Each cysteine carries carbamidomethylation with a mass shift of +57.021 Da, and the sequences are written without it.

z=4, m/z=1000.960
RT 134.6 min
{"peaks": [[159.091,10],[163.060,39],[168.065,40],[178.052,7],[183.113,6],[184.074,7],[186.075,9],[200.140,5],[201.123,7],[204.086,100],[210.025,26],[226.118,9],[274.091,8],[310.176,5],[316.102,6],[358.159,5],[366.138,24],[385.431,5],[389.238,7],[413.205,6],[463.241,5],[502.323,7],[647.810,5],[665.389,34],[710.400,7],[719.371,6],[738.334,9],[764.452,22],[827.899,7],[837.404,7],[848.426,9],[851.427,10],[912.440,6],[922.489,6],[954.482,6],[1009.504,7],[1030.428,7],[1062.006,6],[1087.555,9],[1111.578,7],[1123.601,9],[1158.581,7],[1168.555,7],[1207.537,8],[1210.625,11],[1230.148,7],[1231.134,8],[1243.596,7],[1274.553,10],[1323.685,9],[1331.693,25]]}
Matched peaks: 389.238: y3, 502.323: y4, 665.389: y5, 764.452: y6, 1123.601: y9, 1210.625: y10, 710.400: b6, 848.426: b15^2, 310.176: b3-NH3, 200.140: a2, 168.065: oxonium HexNAc-2H2O, 186.075: oxonium HexNAc-H2O, 204.086: oxonium HexNAc, 366.138: oxonium HexHexNAc, 1230.148: Y0^2, 1331.693: Y1^2, 183.113: IS-H2O internal, 201.123: IS internal
Possible sequences:
#1 INVVHFN[Glycan:HexNAc2Hex7]NTPISDMLVYLLEK with an M+1 precursor (90%)
Molecular formula: C171H275N29O77S; Calculated monoisotopic mass: 3998.8215 Da; Bond coverage: 7 of 20; Neutral mass: 3999.811 Da (M+1 peak); Residues whose order the peaks leave open: I1-F6, N7-I11, D13-L15, L19-K21

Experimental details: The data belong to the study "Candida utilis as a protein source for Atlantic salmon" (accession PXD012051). The sample originates from Salmo salar. Sample details: material: blood plasma. Enzyme used for proteolysis: trypsin. Instrument for these spectra: Q Exactive.